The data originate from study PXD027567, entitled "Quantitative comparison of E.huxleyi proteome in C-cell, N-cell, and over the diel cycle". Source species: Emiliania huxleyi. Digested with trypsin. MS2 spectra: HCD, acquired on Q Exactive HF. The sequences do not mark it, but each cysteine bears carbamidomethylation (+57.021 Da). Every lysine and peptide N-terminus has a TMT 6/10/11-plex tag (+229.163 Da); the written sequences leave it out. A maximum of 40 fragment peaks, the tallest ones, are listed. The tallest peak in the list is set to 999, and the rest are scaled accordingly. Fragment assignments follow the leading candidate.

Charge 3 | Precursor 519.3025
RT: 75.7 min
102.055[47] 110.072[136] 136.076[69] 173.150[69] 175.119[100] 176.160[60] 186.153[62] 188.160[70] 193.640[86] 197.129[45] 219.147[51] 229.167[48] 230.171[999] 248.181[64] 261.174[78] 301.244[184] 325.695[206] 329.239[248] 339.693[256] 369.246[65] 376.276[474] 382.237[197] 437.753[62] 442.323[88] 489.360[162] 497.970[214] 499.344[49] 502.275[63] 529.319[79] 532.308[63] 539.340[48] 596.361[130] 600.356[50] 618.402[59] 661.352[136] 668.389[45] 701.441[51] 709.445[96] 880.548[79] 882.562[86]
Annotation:
376.276  y1
489.360  y2
618.402  y3
193.640  b1²⁺
339.693  b3²⁺
701.441  y4-CH4SO
532.308  b2-NH3
661.352  b3-NH3
497.970  precursor-CH4SO³⁺
102.055  immonium E
136.076  immonium Y
230.171  intact tag
Top hit: RYEIM[Oxidation]EIK (prob. 99%)
Mods: oxidation on M5
Molecular formula: C64[13C]8H120N14[15N]2O19S
Precursor error: +0.7 ppm
Explained intensity: 51%
Backbone bonds with an ion: 5 of 7
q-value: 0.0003